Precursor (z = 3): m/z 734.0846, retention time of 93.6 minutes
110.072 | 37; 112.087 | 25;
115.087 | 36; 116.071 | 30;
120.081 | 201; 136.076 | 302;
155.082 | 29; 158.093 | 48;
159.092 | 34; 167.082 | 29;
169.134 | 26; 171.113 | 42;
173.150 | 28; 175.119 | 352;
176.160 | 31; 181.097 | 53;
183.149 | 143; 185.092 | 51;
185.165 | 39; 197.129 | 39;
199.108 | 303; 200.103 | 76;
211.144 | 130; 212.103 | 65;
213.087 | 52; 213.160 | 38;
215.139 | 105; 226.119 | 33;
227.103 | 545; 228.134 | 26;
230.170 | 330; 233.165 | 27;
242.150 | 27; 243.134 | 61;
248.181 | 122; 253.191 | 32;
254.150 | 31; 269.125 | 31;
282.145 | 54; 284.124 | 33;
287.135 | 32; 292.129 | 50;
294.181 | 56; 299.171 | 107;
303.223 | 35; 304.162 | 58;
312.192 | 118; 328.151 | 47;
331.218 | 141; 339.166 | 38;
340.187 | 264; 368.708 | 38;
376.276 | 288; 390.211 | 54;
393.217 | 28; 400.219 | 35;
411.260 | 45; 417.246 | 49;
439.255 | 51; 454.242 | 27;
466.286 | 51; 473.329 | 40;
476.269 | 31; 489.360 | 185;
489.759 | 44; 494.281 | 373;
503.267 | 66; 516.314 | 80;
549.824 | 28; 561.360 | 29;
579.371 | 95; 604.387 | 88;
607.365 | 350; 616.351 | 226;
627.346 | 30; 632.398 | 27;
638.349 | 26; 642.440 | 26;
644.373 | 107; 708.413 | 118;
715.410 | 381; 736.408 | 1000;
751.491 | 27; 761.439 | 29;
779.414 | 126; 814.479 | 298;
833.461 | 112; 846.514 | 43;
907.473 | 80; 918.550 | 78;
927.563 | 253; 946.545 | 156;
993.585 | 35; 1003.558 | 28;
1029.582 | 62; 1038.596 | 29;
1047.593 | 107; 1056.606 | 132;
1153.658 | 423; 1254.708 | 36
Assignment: [+229.1629]-TYIEPLTPELVAQVIER
Probability: 99%
Alternative assignments: none
Precursor mass error: -1.5 ppm | Explained intensity: 74% | Cleavages seen: 16 of 16 | From protein: Carbamoyl phosphate synthase large chain (carB, Q31QC6) | Location: 64-80 | Stretches of unproven order: none
Ion assignments: 112.09 immonium R-NH3 | 136.08 immonium Y | 158.09 y1-NH3 | 171.11 int(VA) | 175.12 y1 | 181.10 int(TP-H2O) | 183.15 int(PL-CO) | 185.17 int(LV-CO) | 197.13 int(LT-H2O) | 199.11 int(TP) | 200.10 int(AQ) | 211.14 int(PL) | 213.16 int(LV) | 215.14 int(LT) | 227.10 int(EP) | 228.13 int(QV) | 230.17 cleaved tag | 243.13 int(IE) | 287.14 y2-NH3 | 294.18 int(PLT-H2O) | 299.17 int(VAQ) | 303.22 a1 | 304.16 y2 | 312.19 int(PLT) | 328.15 int(TPE) | 331.22 b1 | 340.19 int(IEP) | 400.22 y3-NH3 | 417.25 y3 | 439.26 int(PELV) | 466.29 a2 | 476.27 b2-H2O | 494.28 b2 | 516.31 y4 | 579.37 a3 | 607.37 b3 | 627.35 y5-NH3 | 638.35 int(PELVAQ) | 644.37 y5 | 708.41 a4 | 715.41 y6 | 736.41 b4 | 814.48 y7 | 833.46 b5 | 918.55 a6 | 927.56 y8 | 946.55 b6 | 1029.58 b7-H2O | 1038.60 y9-H2O | 1047.59 b7 | 1056.61 y9 | 1153.66 y10 | 1254.71 y11

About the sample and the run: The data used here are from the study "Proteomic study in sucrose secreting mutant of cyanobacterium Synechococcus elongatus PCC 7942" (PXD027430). Organism of origin: Synechococcus elongatus PCC 7942 = FACHB-805. Proteomic analysis of a Synechococcus elongatus PCC 7942 strain engineered for inducible sucrose secretion, to see how sucrose export changes the proteome. Samples were TMT-labelled and pooled, so the single run holds several conditions mixed together. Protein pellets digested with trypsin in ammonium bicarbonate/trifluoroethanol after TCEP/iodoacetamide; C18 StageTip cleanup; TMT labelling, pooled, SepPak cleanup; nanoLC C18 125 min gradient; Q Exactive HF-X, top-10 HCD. Recorded for this sample: strain: PCC 7942. The enzyme used for digestion was trypsin.